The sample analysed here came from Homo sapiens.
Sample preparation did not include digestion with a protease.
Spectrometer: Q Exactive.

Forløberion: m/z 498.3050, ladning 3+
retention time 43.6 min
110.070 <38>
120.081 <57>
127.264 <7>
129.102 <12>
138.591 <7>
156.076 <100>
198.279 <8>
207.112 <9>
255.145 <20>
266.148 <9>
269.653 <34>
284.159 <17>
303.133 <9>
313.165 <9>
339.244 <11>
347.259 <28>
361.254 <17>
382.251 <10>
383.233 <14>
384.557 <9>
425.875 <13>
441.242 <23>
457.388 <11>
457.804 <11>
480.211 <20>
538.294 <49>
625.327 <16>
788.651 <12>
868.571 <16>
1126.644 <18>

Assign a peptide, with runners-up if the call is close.
KPRLLLFSPSVVH
Assignment confidence: confident, 99%

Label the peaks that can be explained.
immonium H: 110.070
immonium F: 120.081
y(1)+: 156.076
y(2)+: 255.145
internal PSV-H2O: 266.148
y(5)++: 269.653
internal PSV: 284.159
y(6)++: 313.165
b(6)++: 361.254
b(3)+: 382.251
y(4)+: 441.242
y(5)+: 538.294
y(6)+: 625.327
b(7)+: 868.571

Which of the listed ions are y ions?
y1, y2, y4, y5 and y6.